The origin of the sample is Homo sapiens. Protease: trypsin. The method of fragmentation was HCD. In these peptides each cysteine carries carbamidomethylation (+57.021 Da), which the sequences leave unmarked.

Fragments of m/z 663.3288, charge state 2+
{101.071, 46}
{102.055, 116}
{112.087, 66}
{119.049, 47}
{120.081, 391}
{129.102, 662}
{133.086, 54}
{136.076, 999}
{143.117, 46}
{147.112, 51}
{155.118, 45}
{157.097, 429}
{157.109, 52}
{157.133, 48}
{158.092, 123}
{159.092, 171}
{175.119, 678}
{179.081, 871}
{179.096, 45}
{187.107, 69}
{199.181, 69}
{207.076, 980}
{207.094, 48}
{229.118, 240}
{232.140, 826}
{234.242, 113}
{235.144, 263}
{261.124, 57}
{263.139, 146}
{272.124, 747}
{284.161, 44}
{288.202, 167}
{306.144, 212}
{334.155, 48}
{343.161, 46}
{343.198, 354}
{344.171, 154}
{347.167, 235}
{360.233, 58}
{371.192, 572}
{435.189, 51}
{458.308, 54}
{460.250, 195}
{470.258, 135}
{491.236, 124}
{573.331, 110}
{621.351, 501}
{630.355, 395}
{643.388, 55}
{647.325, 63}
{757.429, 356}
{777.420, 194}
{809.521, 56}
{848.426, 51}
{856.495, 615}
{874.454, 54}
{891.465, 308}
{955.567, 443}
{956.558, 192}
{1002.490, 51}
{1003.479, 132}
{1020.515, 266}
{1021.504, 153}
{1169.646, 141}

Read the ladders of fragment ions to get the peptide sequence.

Precursor m/z 663.3288, charge 2+, neutral mass 1324.643 Da.

y ladder, starting at 19.018 for water plus a proton, read from the C-terminus:
y1 175.119: +156.101 = R
y2 232.140: +57.021 = G
y3 347.167: +115.027 = D
y4 460.250: +113.083 = L/I
y5 573.331: +113.081 = L/I
y6 630.355: +57.024 = G
y7 777.420: +147.065 = F
y8 891.465: +114.045 = N
y9 1020.515: +129.050 = E
Final y -> MH+: 305.14 = a gap (residues unknown)

Take a proton (1.007) as the start and read the b series from the N-terminus:
b1 207.076: +206.069 = Y with the terminal +43.01
b2 306.144: +99.068 = V
b3 435.189: +129.045 = E

The peptide assignment is (carb)-YVENFGLIDGR, for which the calculated mass is 1324.641 Da. The mass differences alone cannot distinguish L from I.

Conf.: 99%
Annotation:
m/z 102.055: immonium E
m/z 112.087: immonium R-NH3
m/z 120.081: immonium F
m/z 136.076: immonium Y
m/z 157.109: y1-H2O
m/z 158.092: y1-NH3
m/z 175.119: y1
m/z 179.081: a1
m/z 207.076: b1
m/z 229.118: internal VE
m/z 232.140: y2
m/z 306.144: b2
m/z 343.161: internal VEN
m/z 347.167: y3
m/z 435.189: b3
m/z 460.250: y4
m/z 573.331: y5
m/z 630.355: y6
m/z 777.420: y7
m/z 891.465: y8
m/z 1002.490: y9-H2O
m/z 1003.479: y9-NH3
m/z 1020.515: y9